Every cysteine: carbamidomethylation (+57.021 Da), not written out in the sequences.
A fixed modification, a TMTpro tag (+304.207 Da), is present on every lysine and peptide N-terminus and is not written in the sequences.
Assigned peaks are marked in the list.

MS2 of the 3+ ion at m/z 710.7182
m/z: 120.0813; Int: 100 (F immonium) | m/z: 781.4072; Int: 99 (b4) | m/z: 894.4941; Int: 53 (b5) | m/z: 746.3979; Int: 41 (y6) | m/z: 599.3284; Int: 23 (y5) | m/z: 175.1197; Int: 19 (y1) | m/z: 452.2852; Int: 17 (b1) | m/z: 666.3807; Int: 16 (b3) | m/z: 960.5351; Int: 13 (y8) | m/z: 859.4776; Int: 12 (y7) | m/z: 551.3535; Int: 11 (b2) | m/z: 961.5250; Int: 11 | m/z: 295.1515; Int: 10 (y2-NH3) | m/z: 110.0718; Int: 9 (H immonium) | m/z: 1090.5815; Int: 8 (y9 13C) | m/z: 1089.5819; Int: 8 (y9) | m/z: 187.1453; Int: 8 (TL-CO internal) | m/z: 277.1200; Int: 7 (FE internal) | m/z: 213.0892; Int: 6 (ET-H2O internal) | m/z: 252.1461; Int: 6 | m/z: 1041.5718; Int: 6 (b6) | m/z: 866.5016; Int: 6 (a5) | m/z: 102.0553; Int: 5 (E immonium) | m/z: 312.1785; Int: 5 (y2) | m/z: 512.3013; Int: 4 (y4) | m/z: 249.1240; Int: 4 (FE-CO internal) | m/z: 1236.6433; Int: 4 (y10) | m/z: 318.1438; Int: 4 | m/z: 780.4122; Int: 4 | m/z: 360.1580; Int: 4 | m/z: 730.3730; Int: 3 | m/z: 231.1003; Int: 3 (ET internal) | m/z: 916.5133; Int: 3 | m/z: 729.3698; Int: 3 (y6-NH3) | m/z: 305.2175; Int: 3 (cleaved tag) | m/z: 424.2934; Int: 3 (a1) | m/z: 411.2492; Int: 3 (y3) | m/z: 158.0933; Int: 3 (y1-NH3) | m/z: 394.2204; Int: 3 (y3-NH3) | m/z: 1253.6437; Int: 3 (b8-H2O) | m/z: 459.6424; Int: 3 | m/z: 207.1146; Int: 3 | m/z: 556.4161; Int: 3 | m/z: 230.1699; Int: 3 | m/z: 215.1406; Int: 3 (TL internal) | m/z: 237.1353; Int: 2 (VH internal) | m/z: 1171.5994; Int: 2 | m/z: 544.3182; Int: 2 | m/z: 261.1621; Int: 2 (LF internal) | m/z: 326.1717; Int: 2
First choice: FVDDLFETLFSTVHR
Match probability: 90%
Competing matches: none close
Modified residues: only the fixed ones | Chemical formula: C93[13C]7H149N21[15N]2O28 | Theoretical neutral mass: 2129.1118 Da | Matched intensity: 91% | Bonds covered: 14 of 14 | From protein: Plexin-A2 (Plxna2, P70207) | Species: Mus musculus | Observed mass: 2129.133 Da

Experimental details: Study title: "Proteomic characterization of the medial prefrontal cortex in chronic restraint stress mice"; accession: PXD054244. The sample was taken from Mus musculus. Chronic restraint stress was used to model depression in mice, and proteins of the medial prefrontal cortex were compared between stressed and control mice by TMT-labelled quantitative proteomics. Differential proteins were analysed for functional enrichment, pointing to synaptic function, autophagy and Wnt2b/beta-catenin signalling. Digestion enzyme: trypsin. These spectra were measured on Orbitrap Fusion Lumos.